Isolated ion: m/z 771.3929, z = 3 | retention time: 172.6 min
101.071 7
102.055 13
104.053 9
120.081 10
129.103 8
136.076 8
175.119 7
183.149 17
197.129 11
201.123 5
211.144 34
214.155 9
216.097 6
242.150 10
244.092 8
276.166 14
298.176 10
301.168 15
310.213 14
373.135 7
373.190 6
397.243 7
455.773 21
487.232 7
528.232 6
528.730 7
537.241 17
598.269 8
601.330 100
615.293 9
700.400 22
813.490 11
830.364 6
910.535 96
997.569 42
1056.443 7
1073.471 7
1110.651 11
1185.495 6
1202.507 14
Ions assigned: 601.330 y5; 910.535 y8; 997.569 y9; 211.144 internal PL; 700.400 y6; 455.773 y8(2+); 183.149 internal PL-CO; 301.168 y5(2+); 276.166 y2; 310.213 internal PLV; 1202.507 b10; 102.055 immonium E; 813.490 y7; 1110.651 y10; 197.129 internal VP; 242.150 b2; 298.176 internal LSP; 615.293 b5; 104.053 immonium M; 214.155 a2; 244.092 internal NE; 598.269 b5-NH3; 175.119 y1; 373.135 internal NEE; 101.071 a1; 1056.443 b9-NH3; 397.243 internal SPLV; 487.232 b4; 1073.471 b9; 1185.495 b10-NH3; 373.190 b3; 216.097 internal QS; 201.123 internal LS
Peptide call: QLMNQSQNEELSPLVPVETR (very strong)
Molecular formula: C97H162N28O35S; Intensity explained: 90%; Protein: Centrosomal protein of 97 kDa (CEP97, Q8IW35); Position in protein: 303-322; Organism: Homo sapiens

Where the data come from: organism=Homo sapiens. Sample details: material: cell line; strain: TOV112DR. Peptides were produced with trypsin as the protease. Fragmentation mode: HCD.